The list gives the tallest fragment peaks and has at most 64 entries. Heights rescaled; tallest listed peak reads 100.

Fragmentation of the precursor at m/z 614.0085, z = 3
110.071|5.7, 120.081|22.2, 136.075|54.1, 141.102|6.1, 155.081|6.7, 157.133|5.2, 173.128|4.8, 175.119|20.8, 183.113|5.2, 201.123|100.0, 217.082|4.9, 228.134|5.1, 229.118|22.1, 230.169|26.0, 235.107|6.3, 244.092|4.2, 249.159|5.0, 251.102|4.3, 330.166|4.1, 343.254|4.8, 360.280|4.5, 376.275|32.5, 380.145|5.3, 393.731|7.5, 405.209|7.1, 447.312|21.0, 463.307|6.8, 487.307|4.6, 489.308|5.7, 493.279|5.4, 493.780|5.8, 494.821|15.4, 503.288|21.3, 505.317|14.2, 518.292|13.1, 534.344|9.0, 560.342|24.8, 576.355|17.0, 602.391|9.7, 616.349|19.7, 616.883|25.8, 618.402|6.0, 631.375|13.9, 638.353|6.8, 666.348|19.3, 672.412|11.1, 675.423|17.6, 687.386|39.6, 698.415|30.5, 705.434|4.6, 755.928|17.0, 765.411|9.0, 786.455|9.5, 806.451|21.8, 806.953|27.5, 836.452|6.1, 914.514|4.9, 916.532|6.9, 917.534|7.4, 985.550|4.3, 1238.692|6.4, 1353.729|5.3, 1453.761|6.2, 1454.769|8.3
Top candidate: DLTDYLMK[+229.1629]ILTER
Match confidence: very high, 99%
Modified residues: a TMT 6/10/11-plex tag on K8
Formula: C79[13C]4H139N18[15N]O25S
Calculated mass: 1839.0015 Da
Share of listed intensity explained: 51%
Backbone bonds with an ion: 10 of 12
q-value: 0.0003
Order taken from the database: D1-L2, T11-E12
Labelled peaks: 136.08 [imm(Y)], 175.12 [y1], 201.12 [a2], 217.08 [int(TD)], 229.12 [b2], 230.17 [intact tag], 330.17 [b3], 380.15 [int(TDY)], 405.21 [y3], 489.31 [int(MK[+229.1629])], 494.82 [y6 2+], 518.29 [y4], 560.34 [y7 2+], 602.39 [int(LMK[+229.1629])], 616.88 [y8 2+], 631.38 [y5], 698.42 [y9 2+], 755.93 [y10 2+], 806.45 [y11 2+], 806.95 [y11 2+ iso1]

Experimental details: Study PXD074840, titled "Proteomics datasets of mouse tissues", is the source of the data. This sample is of Mus musculus origin. Conditions of this sample: strain: C57BL/6N; sex: male and female mixed in TMT set. The peptides result from digestion with trypsin. Note that the data were acquired on Orbitrap Exploris 240 with HCD fragmentation.